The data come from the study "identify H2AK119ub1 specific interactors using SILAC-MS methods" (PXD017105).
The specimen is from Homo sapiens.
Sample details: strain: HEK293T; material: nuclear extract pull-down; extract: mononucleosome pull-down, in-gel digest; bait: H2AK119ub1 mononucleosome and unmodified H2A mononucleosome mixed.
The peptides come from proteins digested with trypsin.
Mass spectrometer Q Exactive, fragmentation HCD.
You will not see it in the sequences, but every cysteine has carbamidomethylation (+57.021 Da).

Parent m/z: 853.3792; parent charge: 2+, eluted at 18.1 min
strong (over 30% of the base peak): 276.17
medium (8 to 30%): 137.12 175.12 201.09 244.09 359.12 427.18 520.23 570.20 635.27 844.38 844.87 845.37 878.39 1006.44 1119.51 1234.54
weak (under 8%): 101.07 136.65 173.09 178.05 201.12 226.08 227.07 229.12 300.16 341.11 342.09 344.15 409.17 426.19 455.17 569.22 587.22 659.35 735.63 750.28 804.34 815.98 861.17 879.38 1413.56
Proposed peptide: QDDIDLQKDDEDTR
Conf.: 0.99
Competing matches: none in contention
Explained intensity: 78% | Backbone bonds with an ion: 11 of 13 | Source protein: Telomeric repeat-binding factor 2-interacting protein 1 (TERF2IP, Q9NYB0) | Location: 365-378 | Taxon: Homo sapiens
Fragment matches: 175.12 y1 +R; 276.17 y2 +T; 520.23 y4 +ED; 635.27 y5 +D; 750.28 y6 +D; 878.39 y7 +K; 1006.44 y8 +Q; 1119.51 y9 +L; 1234.54 y10 +D; 244.09 b2 +QD; 359.12 b3 +D; 587.22 b5 +ID; 226.08 b2-H2O; 227.07 b2-NH3; 341.11 b3-H2O; 342.09 b3-NH3; 455.17 b4-NH3; 569.22 b5-H2O; 570.20 b5-NH3; 1413.56 b12-NH3; 101.07 a1; 844.38 precursor-H2O++; 844.87 precursor-NH3++; 201.12 internal DI-CO; 229.12 internal DI; 344.15 internal DDI; 845.37 precursor-NH3++ isotope